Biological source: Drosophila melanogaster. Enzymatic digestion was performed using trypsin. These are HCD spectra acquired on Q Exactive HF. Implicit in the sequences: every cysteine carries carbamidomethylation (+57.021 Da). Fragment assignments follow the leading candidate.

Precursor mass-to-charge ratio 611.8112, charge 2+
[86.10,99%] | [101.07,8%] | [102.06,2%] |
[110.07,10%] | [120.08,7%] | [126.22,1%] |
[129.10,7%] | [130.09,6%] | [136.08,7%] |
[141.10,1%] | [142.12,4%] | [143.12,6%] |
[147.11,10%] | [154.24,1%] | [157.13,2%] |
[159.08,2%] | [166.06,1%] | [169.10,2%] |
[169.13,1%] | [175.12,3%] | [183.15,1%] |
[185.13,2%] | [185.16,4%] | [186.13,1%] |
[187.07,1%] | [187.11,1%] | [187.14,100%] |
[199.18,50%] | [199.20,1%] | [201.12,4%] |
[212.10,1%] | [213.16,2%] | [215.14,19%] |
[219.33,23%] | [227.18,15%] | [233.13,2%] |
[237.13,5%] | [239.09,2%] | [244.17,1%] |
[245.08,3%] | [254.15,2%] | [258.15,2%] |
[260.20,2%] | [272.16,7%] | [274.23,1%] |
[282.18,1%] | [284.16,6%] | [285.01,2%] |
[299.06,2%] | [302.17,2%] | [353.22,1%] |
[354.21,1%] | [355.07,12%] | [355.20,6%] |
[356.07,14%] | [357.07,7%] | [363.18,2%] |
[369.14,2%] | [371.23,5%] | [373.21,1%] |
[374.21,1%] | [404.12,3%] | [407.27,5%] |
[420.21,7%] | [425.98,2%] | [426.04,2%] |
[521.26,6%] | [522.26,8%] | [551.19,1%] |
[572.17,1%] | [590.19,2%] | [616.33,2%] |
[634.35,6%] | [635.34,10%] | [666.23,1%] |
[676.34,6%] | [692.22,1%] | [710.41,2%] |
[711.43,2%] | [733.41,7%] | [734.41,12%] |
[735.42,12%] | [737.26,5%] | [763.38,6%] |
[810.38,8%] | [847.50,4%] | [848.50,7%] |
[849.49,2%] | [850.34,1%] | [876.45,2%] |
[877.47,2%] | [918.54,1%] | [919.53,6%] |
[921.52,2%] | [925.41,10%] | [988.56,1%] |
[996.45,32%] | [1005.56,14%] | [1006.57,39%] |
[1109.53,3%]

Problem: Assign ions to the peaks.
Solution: 86.10 = Imm-L/I; 101.07 = Imm-Q; 120.08 = Imm-F; 129.10 = y1-H2O; 130.09 = y1-NH3; 147.11 = y1; 199.18 = a2; 227.18 = b2; 260.20 = y2; 404.12 = internal-DCQ; 407.27 = y3; 551.19 = internal-CQDF; 810.38 = y6; 925.41 = y7; 996.45 = y8; 1109.53 = y9

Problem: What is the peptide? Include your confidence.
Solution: IIADCQDFIK
Probability: 99%
Also possible: none

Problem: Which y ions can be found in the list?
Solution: y1, y2, y3, y6, y7, y8 and y9.

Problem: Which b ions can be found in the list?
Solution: b2.

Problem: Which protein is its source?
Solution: Mitochondrial chaperone BCS1 (CG4908, Q1EHJ2), residues 202 to 211 (not unique: other genes encoding it, 1).

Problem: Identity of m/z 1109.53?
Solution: mz=1109.53; ion=y9; description=the last 9 residues (IADCQDFIK), charge 1+